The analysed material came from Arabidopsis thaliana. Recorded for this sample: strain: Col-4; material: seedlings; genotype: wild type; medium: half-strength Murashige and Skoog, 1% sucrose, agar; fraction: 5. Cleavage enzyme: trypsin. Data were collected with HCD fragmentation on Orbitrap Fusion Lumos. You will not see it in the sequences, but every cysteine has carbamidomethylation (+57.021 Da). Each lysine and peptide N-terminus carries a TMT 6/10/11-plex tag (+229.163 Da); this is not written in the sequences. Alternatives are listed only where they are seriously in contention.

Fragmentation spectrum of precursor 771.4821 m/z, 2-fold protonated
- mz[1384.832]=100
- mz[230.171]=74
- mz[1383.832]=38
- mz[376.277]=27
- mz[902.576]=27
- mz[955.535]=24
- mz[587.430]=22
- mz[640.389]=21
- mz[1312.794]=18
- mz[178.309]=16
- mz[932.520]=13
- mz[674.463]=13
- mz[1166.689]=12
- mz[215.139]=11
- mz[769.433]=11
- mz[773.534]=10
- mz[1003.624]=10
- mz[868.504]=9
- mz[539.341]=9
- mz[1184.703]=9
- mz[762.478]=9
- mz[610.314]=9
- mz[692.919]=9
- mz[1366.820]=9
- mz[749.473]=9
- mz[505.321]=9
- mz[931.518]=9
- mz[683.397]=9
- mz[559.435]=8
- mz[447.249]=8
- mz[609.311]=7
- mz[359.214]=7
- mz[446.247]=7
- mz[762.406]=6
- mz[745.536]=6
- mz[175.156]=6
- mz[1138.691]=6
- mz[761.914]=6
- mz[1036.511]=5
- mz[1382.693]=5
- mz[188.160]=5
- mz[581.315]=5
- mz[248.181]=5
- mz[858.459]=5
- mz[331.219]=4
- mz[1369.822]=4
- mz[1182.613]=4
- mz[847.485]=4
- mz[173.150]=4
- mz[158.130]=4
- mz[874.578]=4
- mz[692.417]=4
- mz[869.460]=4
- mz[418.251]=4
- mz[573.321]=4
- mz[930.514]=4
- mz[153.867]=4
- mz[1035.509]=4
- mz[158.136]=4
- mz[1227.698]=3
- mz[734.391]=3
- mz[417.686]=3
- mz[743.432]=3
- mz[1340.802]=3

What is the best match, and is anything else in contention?
KSVETYK
Assignment confidence: 99%

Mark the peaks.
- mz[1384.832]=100 ?
- mz[230.171]=74 tag ion
- mz[1383.832]=38 ?
- mz[376.277]=27 y1
- mz[902.576]=27 b4
- mz[955.535]=24 y6
- mz[587.430]=22 b1
- mz[640.389]=21 y3
- mz[1312.794]=18 ?
- mz[178.309]=16 ?
- mz[932.520]=13 ?
- mz[674.463]=13 b2
- mz[1166.689]=12 b6
- mz[215.139]=11 ?
- mz[769.433]=11 y4
- mz[773.534]=10 b3
- mz[1003.624]=10 b5
- mz[868.504]=9 y5
- mz[539.341]=9 y2
- mz[1184.703]=9 ?
- mz[762.478]=9 p-H2O²⁺
- mz[610.314]=9 ?
- mz[692.919]=9 ?
- mz[1366.820]=9 ?
- mz[749.473]=9 ?
- mz[505.321]=9 ?
- mz[931.518]=9 ?
- mz[683.397]=9 ?
- mz[559.435]=8 a1
- mz[447.249]=8 ?
- mz[609.311]=7 ?
- mz[359.214]=7 ?
- mz[446.247]=7 ?
- mz[762.406]=6 ?
- mz[745.536]=6 a3
- mz[175.156]=6 ?
- mz[1138.691]=6 a6
- mz[761.914]=6 ?
- mz[1036.511]=5 ?
- mz[1382.693]=5 ?
- mz[188.160]=5 ?
- mz[581.315]=5 ?
- mz[248.181]=5 ?
- mz[858.459]=5 ?
- mz[331.219]=4 ?
- mz[1369.822]=4 ?
- mz[1182.613]=4 ?
- mz[847.485]=4 ?
- mz[173.150]=4 ?
- mz[158.130]=4 ?
- mz[874.578]=4 a4
- mz[692.417]=4 ?
- mz[869.460]=4 ?
- mz[418.251]=4 ?
- mz[573.321]=4 ?
- mz[930.514]=4 ?
- mz[153.867]=4 ?
- mz[1035.509]=4 ?
- mz[158.136]=4 ?
- mz[1227.698]=3 ?
- mz[734.391]=3 ?
- mz[417.686]=3 ?
- mz[743.432]=3 ?
- mz[1340.802]=3 ?

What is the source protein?
Histone H2B.7 (At3g46030, Q9LZT0), residues 53 to 59 (shared; other genes: 4).